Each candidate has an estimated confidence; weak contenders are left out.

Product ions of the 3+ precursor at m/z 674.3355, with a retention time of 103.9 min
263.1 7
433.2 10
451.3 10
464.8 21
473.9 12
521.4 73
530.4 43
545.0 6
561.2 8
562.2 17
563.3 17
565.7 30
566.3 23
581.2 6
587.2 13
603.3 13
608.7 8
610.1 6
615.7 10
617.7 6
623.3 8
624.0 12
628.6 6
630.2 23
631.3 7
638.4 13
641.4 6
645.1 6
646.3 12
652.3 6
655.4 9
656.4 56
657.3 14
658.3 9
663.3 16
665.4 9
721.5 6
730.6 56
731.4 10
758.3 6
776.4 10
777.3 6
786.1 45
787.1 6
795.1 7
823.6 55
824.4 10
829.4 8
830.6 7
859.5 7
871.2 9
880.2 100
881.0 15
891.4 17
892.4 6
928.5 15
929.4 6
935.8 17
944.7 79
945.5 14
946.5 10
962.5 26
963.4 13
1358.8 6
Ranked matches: {"(+304.21)-YYVESIADLTEGLED": "very high"}
Modified residues: a TMTpro tag on the N-terminus
Chemical formula: C84[13C]7H138N16[15N]2O33
Calculated mass: 2019.9849 Da
Precursor mass error: -0.1 ppm
Explained intensity: 58%
Backbone bonds with an ion: 11 of 14
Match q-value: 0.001
Termini: one end was not made by the enzyme
Residues whose order the peaks leave open: Y1-E4
Peak labels:
263.1 7 y2
433.2 10 y4
451.3 10 ?
464.8 21 ?
473.9 12 b5++
521.4 73 ?
530.4 43 b6++
545.0 6 ?
561.2 8 ?
562.2 17 y5
563.3 17 ?
565.7 30 b7++
566.3 23 ?
581.2 6 ?
587.2 13 ?
603.3 13 a2
608.7 8 ?
610.1 6 ?
615.7 10 ?
617.7 6 ?
623.3 8 b8++
624.0 12 ?
628.6 6 ?
630.2 23 ?
631.3 7 ?
638.4 13 ?
641.4 6 ?
645.1 6 ?
646.3 12 ?
652.3 6 ?
655.4 9 ?
656.4 56 ?
657.3 14 ?
658.3 9 ?
663.3 16 y6
665.4 9 ?
721.5 6 b10-H2O++
730.6 56 b10++
731.4 10 ?
758.3 6 y7-H2O
776.4 10 y7
777.3 6 y7 isotope
786.1 45 b11-H2O++
787.1 6 ?
795.1 7 b11++
823.6 55 b12++
824.4 10 ?
829.4 8 ?
830.6 7 ?
859.5 7 b4
871.2 9 b13-H2O++
880.2 100 b13++
881.0 15 ?
891.4 17 y8
892.4 6 y8 isotope
928.5 15 b5-H2O
929.4 6 b5-H2O isotope
935.8 17 b14-H2O++
944.7 79 b14++
945.5 14 ?
946.5 10 ?
962.5 26 y9
963.4 13 y9 isotope
1358.8 6 b9

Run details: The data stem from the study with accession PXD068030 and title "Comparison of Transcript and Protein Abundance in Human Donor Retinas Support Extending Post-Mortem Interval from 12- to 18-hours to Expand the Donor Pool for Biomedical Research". The sample was obtained from Homo sapiens. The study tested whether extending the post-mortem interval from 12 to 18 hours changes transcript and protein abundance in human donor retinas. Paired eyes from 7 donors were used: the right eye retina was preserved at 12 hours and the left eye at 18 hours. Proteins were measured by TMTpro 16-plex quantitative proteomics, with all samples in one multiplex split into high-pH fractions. Recorded for this sample: material: retina (macular punch inferior to fovea); mixed in multiplex: post-mortem interval 12 h and 18 h, 7 donors; fraction: high pH fraction 20% acetonitrile. Proteins were cut into peptides with trypsin. Fragmentation: CID; instrument: Orbitrap Eclipse. Low-resolution MS/MS; allow 0.5 m/z on fragment masses.